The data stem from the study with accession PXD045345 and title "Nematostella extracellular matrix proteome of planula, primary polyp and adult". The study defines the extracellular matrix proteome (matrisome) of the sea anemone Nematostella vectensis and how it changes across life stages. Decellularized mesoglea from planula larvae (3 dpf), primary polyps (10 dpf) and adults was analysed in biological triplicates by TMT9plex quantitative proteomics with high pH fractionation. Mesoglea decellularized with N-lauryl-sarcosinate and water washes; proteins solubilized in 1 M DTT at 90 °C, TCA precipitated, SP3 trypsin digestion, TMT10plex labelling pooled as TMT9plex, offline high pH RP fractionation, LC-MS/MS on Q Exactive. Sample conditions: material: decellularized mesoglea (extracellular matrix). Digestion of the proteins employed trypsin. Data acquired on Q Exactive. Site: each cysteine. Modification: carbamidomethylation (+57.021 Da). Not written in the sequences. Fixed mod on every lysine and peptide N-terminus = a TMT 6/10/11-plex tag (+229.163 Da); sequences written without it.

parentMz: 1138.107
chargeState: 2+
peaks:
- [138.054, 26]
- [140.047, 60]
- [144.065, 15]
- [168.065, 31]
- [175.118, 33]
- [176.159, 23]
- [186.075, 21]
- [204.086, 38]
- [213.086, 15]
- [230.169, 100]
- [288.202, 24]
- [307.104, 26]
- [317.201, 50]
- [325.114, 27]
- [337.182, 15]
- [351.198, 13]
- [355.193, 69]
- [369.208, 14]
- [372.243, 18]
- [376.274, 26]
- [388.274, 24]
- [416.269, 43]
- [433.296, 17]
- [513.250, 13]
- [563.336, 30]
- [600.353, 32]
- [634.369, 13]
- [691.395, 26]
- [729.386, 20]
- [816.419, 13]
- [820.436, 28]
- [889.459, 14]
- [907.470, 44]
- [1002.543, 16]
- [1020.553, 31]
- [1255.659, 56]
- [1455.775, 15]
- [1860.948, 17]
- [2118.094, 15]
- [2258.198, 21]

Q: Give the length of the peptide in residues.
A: Peptide length = 18 residues.

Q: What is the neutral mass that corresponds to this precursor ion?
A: 2274.199 Da = 2 × (m/z − 1.00728).

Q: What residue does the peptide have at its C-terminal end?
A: Arginine, R.

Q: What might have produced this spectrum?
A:
* SVFQESLPLTQSPSQELR	firm, 99%

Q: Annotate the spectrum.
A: cleaved tag at 230.169; y11 at 1255.659; b1 at 317.201; b6 at 907.470; b2 at 416.269; y1 at 175.118; b7 at 1020.553; b3 at 563.336; b5 at 820.436; b4 at 691.395; y2 at 288.202; a2 at 388.274; y6 at 729.386; b7-18 at 1002.543; y13 at 1455.775; b6-18 at 889.459; y7 at 816.419

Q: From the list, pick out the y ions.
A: y1, y2, y6, y7, y11 and y13.

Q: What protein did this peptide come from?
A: OCIA domain-containing protein (NEMVEDRAFT_v1g199578, A7RN54), residues 130 to 147.